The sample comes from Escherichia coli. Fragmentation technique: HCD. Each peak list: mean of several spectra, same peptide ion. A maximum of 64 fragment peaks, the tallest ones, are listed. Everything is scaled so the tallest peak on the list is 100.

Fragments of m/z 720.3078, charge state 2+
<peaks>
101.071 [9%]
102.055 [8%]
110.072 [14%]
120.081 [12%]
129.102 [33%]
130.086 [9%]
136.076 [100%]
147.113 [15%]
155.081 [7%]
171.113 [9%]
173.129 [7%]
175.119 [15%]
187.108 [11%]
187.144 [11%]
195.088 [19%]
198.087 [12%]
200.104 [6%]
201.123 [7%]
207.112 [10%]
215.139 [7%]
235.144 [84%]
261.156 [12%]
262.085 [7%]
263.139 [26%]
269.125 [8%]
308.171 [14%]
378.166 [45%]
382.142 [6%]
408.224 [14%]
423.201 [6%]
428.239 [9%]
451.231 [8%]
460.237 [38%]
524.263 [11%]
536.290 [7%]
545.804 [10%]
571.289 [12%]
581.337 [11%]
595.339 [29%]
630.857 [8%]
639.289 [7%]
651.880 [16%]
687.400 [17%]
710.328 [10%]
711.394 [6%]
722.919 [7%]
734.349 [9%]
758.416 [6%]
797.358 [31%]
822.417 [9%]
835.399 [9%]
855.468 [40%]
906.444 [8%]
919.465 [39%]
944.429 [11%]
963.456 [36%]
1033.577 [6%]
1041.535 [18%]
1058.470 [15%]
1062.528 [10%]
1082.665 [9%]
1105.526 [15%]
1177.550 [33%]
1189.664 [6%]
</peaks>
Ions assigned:
y1 +R: 175.119
y4 +AFM: 524.263
y5 +D: 639.289
y6 +A: 710.328
y7 +S: 797.358
y8 +F: 944.429
y9 +N: 1058.470
b3 +YAM[Oxidation]: 382.142
a2: 207.112
Imm-F: 120.081
Imm-Y: 136.076
Suggested sequence: YAM[Oxidation]NFSADAFMR (0.99)
Elemental formula: C63H90N16O19S2 | Calculated monoisotopic mass: 1438.6010 Da | Cleavages seen: 7 of 11 | From protein: UDP-3-O-acyl-N-acetylglucosamine deacetylase (lpxC, P0A725) | Species: Escherichia coli | Residues the ladder does not order: Y1-M3, A9-M11